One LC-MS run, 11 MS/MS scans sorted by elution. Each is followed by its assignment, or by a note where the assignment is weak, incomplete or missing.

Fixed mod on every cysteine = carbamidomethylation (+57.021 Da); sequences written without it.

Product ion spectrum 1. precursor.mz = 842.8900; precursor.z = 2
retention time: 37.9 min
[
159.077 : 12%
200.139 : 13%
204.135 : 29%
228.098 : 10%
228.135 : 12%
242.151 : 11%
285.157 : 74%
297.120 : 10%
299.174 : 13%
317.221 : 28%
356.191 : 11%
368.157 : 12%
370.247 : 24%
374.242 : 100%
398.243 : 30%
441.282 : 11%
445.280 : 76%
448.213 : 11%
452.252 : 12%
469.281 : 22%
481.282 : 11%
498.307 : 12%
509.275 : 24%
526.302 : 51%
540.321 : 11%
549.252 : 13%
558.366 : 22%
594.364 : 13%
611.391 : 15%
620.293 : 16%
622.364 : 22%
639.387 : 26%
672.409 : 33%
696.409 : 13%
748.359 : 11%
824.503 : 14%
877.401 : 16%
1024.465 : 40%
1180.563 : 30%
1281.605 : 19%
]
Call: unknown

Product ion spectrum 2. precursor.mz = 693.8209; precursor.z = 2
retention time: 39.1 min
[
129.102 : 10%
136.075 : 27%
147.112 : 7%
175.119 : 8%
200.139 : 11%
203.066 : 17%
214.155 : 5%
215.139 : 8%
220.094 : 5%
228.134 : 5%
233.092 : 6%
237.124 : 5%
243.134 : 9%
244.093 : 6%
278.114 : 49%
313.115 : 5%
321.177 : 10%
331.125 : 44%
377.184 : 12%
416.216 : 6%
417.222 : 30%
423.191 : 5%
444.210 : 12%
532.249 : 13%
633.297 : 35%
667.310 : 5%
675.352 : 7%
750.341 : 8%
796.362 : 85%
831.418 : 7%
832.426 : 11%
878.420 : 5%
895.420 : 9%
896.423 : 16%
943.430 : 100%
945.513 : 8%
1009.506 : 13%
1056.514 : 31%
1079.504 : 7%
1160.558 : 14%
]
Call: SN(+0.98)QLFYTDANGR
ID confidence: 98%
Close rivals: none found
What each peak is: 175.119 y1; 417.222 y4; 532.249 y5; 633.297 y6; 796.362 y7; 943.430 y8; 1056.514 y9; 203.066 b2; 331.125 b3; 444.210 b4; 313.115 b3-H2O; 416.216 a4; 244.093 int. N(+0.98)Q; 136.075 Y immonium

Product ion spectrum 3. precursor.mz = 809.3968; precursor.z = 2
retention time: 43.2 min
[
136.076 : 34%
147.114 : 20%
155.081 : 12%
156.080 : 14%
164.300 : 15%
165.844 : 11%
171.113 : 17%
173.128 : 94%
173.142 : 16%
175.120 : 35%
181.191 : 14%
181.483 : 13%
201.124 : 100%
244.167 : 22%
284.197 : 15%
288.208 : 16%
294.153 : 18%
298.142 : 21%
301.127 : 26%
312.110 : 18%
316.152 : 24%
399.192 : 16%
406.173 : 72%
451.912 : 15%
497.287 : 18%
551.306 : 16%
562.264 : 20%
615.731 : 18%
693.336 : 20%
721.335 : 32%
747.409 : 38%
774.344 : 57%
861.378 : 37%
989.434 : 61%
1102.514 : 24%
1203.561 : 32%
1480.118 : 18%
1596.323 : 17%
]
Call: TVVDTLGASPDGVHYS
ID confidence: 98%
Close rivals: none found
What each peak is: 406.173 y3; 562.264 y5; 774.344 y7; 861.378 y8; 989.434 y10; 1102.514 y11; 1203.561 y12; 201.124 b2; 173.128 a2; 171.113 int. LG; 298.142 int. VDT-H2O; 316.152 int. VDT; 136.076 Y immonium

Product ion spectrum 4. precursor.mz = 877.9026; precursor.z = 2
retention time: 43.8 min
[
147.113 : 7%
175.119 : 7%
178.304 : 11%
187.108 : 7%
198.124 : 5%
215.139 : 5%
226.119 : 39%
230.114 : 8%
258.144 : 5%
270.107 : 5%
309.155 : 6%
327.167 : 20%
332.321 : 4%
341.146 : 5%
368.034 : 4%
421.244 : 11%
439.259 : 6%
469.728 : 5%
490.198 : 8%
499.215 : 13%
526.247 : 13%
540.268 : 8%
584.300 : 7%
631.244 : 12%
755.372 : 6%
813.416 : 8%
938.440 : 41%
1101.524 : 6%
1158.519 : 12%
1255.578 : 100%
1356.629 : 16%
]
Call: GDPQTPGYPSVEGMYR selected as M+1
ID confidence: 99%
Close rivals: none found
What each peak is: 175.119 y1; 526.247 y4; 938.440 y8; 469.728 y8 2+; 1101.524 y9; 1158.519 y10; 1255.578 y11; 1356.629 y12; 270.107 b3; 499.215 b5; 187.108 int. SV; 198.124 int. PQ-CO; 226.119 int. PQ; 230.114 int. QT; 309.155 int. PQT-H2O; 327.167 int. PQT; 341.146 int. DPQ

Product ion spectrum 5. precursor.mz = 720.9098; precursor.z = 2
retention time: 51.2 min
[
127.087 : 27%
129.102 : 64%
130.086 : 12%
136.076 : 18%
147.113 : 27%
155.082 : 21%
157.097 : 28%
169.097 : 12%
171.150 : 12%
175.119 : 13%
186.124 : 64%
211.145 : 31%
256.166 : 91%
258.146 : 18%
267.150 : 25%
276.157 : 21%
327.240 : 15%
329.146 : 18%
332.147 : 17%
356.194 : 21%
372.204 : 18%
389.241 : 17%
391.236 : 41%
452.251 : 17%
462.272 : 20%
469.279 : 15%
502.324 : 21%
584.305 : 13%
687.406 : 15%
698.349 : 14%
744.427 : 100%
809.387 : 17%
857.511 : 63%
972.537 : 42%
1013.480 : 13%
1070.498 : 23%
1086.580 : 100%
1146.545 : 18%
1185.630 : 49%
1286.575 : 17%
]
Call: no reliable match

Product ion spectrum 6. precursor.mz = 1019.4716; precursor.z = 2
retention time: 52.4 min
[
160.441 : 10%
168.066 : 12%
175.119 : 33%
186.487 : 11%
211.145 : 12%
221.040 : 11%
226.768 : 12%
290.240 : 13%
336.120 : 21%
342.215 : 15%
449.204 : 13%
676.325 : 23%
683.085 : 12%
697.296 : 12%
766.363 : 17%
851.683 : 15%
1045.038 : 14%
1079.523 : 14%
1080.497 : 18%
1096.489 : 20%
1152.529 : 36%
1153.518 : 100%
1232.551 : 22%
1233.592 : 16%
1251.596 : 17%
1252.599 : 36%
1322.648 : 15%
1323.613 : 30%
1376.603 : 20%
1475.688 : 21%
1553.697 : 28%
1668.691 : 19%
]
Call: GVGGVDTEAVGGTFDISN(+0.98)ADR
ID confidence: 80%
Close rivals: none found
What each peak is: 175.119 y1; 676.325 y6; 1096.489 y10; 1153.518 y11; 1252.599 y12; 1323.613 y13; 1553.697 y15; 1475.688 b16

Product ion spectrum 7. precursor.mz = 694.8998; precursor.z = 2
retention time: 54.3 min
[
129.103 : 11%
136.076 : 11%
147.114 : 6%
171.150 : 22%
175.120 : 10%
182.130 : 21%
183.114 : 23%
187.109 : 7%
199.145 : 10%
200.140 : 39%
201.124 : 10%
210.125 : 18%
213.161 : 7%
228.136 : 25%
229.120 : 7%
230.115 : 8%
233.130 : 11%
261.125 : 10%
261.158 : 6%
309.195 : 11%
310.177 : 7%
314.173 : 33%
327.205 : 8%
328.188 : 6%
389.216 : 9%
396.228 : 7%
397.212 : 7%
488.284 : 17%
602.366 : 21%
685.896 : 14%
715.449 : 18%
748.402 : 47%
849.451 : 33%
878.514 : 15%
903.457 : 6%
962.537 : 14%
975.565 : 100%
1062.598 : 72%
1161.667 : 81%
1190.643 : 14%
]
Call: QVVSPYISQVVR(+14.02)
ID confidence: 25%
Close rivals: none found
What each peak is: 602.366 y5; 715.449 y6; 878.514 y7; 975.565 y8; 488.284 y8 2+; 1062.598 y9; 1161.667 y10; 228.136 b2; 327.205 b3; 210.125 b2-H2O; 309.195 b3-H2O; 310.177 b3-NH3; 396.228 b4-H2O; 397.212 b4-NH3; 200.140 a2; 685.896 parent-H2O 2+; 171.150 int. VV-CO; 183.114 int. IS-H2O; 187.109 int. VS; 199.145 int. VV; 201.124 int. IS; 233.130 int. PY-CO; 261.125 int. PY; 136.076 Y immonium

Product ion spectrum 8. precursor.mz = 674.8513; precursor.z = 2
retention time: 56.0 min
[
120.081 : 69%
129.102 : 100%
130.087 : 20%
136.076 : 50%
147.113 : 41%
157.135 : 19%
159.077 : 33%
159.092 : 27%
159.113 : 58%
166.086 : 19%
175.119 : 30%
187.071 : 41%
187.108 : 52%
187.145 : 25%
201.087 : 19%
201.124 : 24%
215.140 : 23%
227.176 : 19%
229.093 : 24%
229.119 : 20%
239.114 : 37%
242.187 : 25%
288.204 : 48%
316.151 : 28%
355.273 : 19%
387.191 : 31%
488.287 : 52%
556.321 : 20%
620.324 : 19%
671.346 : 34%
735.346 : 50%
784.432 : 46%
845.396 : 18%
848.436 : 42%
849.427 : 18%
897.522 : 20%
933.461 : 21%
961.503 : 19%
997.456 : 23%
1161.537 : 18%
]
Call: SVEALLDQVMSR selected as M+1
ID confidence: 99%
Close rivals: none found
What each peak is: 175.119 y1; 620.324 y5; 735.346 y6; 848.436 y7; 961.503 y8; 187.108 b2; 316.151 b3; 387.191 b4; 159.113 a2

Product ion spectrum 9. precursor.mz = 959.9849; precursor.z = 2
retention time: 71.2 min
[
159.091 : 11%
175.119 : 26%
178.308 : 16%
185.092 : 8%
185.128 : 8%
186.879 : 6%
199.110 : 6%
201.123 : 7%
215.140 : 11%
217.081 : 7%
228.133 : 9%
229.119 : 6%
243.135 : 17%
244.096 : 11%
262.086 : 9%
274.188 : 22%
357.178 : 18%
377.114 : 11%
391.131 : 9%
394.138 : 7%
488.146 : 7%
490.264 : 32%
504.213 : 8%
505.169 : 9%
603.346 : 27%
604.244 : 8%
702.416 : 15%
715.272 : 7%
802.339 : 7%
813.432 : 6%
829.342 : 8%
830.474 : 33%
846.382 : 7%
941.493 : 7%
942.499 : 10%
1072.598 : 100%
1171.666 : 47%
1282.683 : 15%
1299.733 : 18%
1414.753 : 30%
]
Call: not identified

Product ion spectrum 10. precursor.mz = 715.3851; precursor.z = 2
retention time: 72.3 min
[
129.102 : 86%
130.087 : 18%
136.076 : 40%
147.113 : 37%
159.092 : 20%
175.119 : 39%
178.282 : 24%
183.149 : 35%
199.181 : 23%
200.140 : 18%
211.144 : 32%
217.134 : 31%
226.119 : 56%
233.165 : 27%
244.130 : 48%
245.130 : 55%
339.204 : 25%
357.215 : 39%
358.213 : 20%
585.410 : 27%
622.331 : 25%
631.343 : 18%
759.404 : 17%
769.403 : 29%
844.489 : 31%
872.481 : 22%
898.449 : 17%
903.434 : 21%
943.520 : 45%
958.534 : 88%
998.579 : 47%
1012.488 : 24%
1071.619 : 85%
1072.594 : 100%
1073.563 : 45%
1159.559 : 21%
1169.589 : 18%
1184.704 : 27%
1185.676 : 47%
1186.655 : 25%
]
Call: unidentified

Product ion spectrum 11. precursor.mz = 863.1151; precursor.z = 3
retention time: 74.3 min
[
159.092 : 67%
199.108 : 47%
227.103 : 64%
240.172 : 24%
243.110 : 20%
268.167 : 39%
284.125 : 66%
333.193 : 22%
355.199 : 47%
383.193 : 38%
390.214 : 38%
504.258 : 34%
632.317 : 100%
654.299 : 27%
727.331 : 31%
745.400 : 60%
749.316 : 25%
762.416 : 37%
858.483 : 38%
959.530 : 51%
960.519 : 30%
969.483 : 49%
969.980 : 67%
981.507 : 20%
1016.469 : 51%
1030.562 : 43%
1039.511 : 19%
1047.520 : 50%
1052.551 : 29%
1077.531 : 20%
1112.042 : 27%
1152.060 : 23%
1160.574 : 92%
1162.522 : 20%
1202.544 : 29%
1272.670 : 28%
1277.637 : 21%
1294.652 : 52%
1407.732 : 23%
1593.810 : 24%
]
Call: none found

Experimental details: The sample was digested using trypsin. The measurements were made on Orbitrap Fusion Lumos.